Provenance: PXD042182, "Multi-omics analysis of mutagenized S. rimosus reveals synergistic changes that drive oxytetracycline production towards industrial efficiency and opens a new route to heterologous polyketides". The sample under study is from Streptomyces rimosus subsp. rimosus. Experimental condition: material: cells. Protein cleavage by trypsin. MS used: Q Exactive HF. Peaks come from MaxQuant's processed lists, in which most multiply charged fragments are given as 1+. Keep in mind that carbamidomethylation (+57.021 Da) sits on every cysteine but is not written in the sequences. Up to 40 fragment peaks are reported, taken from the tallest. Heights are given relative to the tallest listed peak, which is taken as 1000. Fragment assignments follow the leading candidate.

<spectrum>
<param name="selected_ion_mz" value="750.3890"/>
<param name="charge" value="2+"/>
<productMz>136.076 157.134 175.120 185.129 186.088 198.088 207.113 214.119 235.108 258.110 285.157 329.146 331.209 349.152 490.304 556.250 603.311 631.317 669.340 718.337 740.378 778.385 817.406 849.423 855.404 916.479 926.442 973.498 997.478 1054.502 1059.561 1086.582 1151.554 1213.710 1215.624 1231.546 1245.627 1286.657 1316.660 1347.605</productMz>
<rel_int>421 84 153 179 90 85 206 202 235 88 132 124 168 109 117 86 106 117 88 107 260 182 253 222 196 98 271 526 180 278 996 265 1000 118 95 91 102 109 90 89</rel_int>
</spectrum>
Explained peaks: y9 at 973.50; y10 at 1086.58; y7 at 817.41; b2 at 214.12; y1 at 175.12; b3 at 285.16; y12 at 1286.66; y6 at 718.34; y5 at 603.31; y8 at 916.48; y11 at 1215.62
Candidates, best first:
  VNAELGVVDEDIAR (0.99)
Share of listed intensity explained: 25%
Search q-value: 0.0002